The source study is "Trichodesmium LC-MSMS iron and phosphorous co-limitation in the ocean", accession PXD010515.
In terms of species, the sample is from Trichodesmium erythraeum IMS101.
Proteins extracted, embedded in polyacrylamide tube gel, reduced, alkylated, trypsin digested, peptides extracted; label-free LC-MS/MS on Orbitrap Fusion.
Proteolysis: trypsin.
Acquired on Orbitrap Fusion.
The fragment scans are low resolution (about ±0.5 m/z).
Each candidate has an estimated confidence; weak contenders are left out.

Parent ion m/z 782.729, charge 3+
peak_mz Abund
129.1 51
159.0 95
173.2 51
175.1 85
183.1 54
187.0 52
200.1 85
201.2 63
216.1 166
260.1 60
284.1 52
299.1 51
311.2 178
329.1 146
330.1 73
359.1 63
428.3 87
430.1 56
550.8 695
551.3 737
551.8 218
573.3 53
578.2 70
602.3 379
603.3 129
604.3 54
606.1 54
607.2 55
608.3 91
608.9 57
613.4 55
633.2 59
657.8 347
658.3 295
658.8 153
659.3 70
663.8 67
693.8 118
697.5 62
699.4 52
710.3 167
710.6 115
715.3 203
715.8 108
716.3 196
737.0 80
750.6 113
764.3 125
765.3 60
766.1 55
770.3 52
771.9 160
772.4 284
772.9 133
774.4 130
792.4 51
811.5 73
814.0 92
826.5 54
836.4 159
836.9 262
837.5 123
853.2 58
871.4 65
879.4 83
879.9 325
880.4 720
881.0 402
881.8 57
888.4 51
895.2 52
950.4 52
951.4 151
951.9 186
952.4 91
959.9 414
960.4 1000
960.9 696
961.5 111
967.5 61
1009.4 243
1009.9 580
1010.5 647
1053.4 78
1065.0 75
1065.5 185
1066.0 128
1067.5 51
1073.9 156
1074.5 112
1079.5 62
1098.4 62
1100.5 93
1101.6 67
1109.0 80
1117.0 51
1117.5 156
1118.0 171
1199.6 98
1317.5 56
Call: ISQVC[Carbamidomethyl]SELDVDGLRGDIVTNR (confidence 99%)
Modified residues: carbamidomethylation on C5
Formula: C96H164N30O36S
Calculated mass: 2345.1645 Da
Explained intensity: 38%
Source protein: Mg-protoporphyrin IX chelatase (Tery_3622, Q10YI2)
Precursor neutral mass: 2345.165 Da
Peak identities: a2 (173.2); y1 (175.1); b2-H2O (183.1); b3-H2O (311.2); b3 (329.1); b4 (428.3); y10(2+) (551.3); y5 (602.3); y5 13C (603.3); y11(2+) (608.3); y12(2+) (657.8); y6-H2O (699.4); y13(2+) (715.3); y14(2+) (772.4); y7 (774.4); y15(2+) (836.9); y16(2+) (880.4); y17(2+) (960.4); y18(2+) (1009.9); y19(2+) (1073.9); y10 (1100.5); y10 13C (1101.6); y20(2+) (1117.5)